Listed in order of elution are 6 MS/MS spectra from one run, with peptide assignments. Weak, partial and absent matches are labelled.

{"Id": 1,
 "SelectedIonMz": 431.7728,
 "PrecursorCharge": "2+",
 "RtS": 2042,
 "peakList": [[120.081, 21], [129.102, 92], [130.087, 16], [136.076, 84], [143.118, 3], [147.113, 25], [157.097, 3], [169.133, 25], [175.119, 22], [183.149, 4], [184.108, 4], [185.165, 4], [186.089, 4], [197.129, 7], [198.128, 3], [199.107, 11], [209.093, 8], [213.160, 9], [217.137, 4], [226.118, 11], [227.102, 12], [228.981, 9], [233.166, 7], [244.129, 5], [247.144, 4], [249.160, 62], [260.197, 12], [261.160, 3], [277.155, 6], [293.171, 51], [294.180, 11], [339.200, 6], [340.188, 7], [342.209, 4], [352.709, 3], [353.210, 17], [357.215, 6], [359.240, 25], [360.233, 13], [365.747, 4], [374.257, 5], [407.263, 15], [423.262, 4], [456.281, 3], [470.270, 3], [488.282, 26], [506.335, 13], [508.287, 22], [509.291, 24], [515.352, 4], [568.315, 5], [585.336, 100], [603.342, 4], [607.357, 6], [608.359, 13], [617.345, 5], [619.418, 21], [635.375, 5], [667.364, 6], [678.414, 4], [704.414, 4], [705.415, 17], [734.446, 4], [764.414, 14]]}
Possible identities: {"KVEVIFK": 0.90}
Precursor error: -1.6 ppm
Matched intensity: 25%
Order not fixed by the main ion series: none
Assignments:
120.081  immonium F
129.102  y1-H2O
130.087  y1-NH3
147.113  y1
277.155  y2-NH3
294.180  y2
339.200  b3-H2O
340.188  b3-NH3
357.215  b3
407.263  y3
423.262  p-NH3++
456.281  b4
506.335  y4
635.375  y5
734.446  y6

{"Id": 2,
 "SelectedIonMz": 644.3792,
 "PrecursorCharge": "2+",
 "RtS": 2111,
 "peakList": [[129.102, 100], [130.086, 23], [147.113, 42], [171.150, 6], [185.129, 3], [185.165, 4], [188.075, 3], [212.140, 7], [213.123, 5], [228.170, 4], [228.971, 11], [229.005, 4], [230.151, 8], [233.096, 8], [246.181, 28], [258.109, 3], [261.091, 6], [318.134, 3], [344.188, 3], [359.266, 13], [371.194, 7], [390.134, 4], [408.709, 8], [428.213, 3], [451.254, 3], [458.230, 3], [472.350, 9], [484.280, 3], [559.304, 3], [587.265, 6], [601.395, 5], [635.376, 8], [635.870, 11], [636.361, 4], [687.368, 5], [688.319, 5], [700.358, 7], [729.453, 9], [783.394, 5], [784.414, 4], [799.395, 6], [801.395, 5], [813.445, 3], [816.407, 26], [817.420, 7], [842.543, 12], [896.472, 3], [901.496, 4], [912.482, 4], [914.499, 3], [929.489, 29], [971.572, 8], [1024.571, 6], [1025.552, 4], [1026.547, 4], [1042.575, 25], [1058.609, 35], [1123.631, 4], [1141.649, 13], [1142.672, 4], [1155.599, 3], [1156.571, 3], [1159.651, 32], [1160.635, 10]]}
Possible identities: {"KVDKDETLIVK": 0.85, "KVDKDTELIVK": 0.05}
These differ by one swap of neighbours.
Precursor error: -0.6 ppm
Matched intensity: 62%
Order not fixed by the main ion series: D3-T7
Assignments under the best match:
129.102  y1-H2O
130.086  y1-NH3
147.113  y1
228.170  b2
246.181  y2
359.266  y3
408.709  b7++
472.350  y4
635.376  p-H2O++
635.870  p-NH3++
799.395  b7-NH3
816.407  b7
901.496  a8
912.482  b8-NH3
929.489  b8
1024.571  b9-H2O
1025.552  b9-NH3
1026.547  b9-NH3 iso1
1042.575  b9
1123.631  b10-H2O
1141.649  b10
1159.651  y10

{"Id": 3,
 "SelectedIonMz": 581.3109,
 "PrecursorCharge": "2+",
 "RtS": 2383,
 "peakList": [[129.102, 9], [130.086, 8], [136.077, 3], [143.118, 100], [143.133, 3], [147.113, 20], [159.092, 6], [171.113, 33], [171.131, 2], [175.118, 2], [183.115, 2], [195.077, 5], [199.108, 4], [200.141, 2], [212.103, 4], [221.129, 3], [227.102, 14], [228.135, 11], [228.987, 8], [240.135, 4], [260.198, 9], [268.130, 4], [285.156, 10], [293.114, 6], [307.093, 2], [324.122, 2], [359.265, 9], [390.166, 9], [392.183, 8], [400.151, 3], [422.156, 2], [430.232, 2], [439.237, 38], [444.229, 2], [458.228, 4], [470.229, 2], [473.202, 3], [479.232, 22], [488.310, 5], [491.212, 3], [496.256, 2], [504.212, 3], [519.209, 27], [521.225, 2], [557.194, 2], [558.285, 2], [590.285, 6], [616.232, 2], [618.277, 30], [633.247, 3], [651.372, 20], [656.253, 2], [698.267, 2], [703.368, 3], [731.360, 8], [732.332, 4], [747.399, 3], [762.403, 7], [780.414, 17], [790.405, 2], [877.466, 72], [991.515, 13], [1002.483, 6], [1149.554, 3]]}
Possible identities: {"GLNPDYEIIK": 0.75}
Assignments:
129.102  y1-H2O
130.086  y1-NH3
136.077  immonium Y
143.118  a2
147.113  y1
171.113  b2
200.141  internal LN-CO
212.103  internal NP
228.135  internal LN
260.198  y2
268.130  b3-NH3
285.156  b3
293.114  internal YE
430.232  y7-H2O++
439.237  y7++
496.256  y8++
521.225  internal DYEI
618.277  internal PDYEI
731.360  internal PDYEII
762.403  y6-H2O
780.414  y6
877.466  y7
991.515  y8

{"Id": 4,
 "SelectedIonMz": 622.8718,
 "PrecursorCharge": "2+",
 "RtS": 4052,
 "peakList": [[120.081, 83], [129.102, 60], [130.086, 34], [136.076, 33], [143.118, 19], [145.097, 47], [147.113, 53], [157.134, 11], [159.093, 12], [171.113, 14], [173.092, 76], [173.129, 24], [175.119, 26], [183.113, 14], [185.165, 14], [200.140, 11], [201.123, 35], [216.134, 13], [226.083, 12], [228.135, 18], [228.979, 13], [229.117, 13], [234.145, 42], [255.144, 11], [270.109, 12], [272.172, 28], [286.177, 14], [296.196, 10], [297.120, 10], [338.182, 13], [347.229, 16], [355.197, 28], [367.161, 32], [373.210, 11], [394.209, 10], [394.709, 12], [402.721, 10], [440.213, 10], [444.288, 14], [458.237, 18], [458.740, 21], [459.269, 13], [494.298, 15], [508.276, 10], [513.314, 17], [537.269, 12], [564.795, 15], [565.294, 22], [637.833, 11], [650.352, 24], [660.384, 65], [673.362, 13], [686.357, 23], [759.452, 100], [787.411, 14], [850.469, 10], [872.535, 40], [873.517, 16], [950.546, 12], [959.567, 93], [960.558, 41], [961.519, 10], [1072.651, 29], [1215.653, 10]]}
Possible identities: {"TALSIVFQIPR": 0.99}
Precursor error: +0.2 ppm
Matched intensity: 47%
Order not fixed by the main ion series: T1-A2, Q8-I9
Assignments:
120.081  immonium F
145.097  a2
173.092  b2
173.129  internal LS-CO
175.119  y1
183.113  internal LS-H2O
201.123  internal LS
255.144  y2-NH3
272.172  y2
286.177  b3
355.197  b4-H2O
373.210  b4
513.314  y4
660.384  y5
759.452  y6
872.535  y7
959.567  y8
1072.651  y9

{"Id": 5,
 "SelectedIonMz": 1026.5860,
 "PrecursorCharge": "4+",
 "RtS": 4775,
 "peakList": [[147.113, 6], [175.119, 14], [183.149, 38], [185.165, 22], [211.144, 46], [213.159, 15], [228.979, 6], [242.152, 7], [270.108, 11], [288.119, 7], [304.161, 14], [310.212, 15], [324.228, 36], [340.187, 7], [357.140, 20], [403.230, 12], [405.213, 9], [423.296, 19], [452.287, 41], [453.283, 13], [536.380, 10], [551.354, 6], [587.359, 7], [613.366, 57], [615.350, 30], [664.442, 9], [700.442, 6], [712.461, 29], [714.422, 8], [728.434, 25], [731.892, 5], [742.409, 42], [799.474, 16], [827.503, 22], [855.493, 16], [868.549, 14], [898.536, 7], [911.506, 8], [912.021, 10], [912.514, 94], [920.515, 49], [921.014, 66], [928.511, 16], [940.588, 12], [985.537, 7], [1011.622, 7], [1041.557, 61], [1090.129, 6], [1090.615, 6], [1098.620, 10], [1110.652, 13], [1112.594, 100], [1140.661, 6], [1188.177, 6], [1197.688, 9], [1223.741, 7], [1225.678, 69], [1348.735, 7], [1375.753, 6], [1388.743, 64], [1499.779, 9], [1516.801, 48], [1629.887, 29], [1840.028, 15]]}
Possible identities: {"(ac)-SGTSPTPSNVVLVGKKPVMNYVLAALTLLNQGVPEIIIK": 0.60}
Assignments:
147.113  y1
270.108  b3-H2O
288.119  b3
357.140  b4-H2O
712.461  y6
868.549  y8
1110.652  y10
1197.688  y22-H2O++
1223.741  y11
1375.753  b27-NH3++

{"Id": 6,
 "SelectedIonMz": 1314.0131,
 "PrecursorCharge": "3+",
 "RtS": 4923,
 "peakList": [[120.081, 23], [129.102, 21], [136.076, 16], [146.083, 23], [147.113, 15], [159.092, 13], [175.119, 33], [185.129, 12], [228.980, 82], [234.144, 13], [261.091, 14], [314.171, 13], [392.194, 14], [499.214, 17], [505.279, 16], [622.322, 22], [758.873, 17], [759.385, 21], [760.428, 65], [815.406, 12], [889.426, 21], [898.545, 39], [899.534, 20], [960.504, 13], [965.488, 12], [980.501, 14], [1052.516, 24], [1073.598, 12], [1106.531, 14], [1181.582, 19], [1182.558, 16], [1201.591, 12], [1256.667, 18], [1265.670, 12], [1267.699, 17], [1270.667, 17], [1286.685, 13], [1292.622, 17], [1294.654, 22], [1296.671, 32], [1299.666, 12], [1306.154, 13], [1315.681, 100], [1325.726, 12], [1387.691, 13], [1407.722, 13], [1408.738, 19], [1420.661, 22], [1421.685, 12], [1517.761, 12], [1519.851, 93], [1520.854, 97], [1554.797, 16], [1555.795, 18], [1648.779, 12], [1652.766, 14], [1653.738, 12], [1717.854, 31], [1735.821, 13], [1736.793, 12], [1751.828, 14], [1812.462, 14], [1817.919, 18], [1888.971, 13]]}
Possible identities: {"AFIDEIKYYLMEMEVDVAFLPPGQEIPQLINVSK": 0.90}
Precursor error: +2.2 ppm
Matched intensity: 36%
Order not fixed by the main ion series: A1-Y8, Y9-L10, M13-L20, G23-I26, P27-V32
Assignments:
120.081  immonium F
129.102  y1-H2O
136.076  immonium Y
147.113  y1
234.144  y2
314.171  internal VDV
622.322  internal PPGQEI
758.873  b12++
760.428  y14++
898.545  y8
980.501  b8
1073.598  y20-H2O++
1256.667  b10
1325.726  y12
1387.691  b11
1519.851  y14
1520.854  y14 iso1
1888.971  b33-NH3++

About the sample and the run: Sample conditions: organism: Metallosphaera javensis; material: whole cells; treatment: none (host monoculture). Digestion protease: trypsin. Acquired on Orbitrap Exploris 480 with HCD.